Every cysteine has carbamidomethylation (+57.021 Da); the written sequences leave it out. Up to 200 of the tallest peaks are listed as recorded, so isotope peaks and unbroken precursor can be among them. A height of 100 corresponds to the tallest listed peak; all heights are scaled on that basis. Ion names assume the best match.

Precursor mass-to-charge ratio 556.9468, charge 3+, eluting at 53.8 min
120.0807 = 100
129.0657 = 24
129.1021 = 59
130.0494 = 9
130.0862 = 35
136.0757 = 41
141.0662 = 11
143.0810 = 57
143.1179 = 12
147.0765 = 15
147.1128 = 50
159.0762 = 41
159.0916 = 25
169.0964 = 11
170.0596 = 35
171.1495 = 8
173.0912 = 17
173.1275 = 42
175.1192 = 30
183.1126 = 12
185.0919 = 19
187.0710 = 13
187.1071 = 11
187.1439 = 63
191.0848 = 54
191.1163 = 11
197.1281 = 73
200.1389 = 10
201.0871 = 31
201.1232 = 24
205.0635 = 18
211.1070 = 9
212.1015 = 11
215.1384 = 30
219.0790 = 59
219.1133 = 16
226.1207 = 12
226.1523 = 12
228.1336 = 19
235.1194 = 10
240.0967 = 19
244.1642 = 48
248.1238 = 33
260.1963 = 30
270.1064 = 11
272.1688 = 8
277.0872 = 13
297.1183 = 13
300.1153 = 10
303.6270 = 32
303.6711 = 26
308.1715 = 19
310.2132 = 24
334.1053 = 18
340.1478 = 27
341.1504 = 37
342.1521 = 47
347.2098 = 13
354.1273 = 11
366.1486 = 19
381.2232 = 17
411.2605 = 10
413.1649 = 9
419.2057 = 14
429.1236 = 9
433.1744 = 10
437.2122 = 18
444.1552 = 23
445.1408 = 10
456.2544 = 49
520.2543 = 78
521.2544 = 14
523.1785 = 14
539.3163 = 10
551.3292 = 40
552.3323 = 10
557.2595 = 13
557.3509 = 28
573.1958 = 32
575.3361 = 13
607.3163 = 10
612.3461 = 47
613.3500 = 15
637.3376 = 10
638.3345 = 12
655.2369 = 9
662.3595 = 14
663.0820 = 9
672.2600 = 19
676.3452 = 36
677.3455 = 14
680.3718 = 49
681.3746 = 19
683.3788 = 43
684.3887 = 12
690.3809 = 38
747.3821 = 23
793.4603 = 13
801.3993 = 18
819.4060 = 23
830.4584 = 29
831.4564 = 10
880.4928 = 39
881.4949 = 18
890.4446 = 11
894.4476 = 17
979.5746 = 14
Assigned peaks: 129.1021 y1-H2O+, 147.1128 y1+, 680.3718 y6+, 244.1642 y2+, 551.3292 y5+, 880.4928 y8+, 130.0862 y1-NH3+, 573.1958 b5-H2O+, 444.1552 b4-H2O+, 672.2600 b6-H2O+, 681.3746 y6+ iso1, 240.0967 b2-H2O+, 881.4949 y8+ iso1, 381.2232 y3+, 979.5746 y9+, 662.3595 y6-H2O+, 793.4603 y7+, 297.1183 b3-H2O+, 191.1163 y3++, 445.1408 b4-NH3+, 552.3323 y5+ iso1
Best match: EQGM(ox)EVVSIEGIHPK (high)
Modified residues: oxidation on M4; Error: -0.2 ppm; Matched intensity: 21%; From protein: Kelch-like ECH-associated protein 1 (KEAP1, Q14145); Residues: 117-131

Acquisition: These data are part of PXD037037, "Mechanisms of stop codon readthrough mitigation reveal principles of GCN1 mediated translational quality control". Species in the dataset: Caenorhabditis elegans and Homo sapiens. Enzyme used for proteolysis: trypsin. The mass spectrometer used was Q Exactive HF, with HCD as the fragmentation method.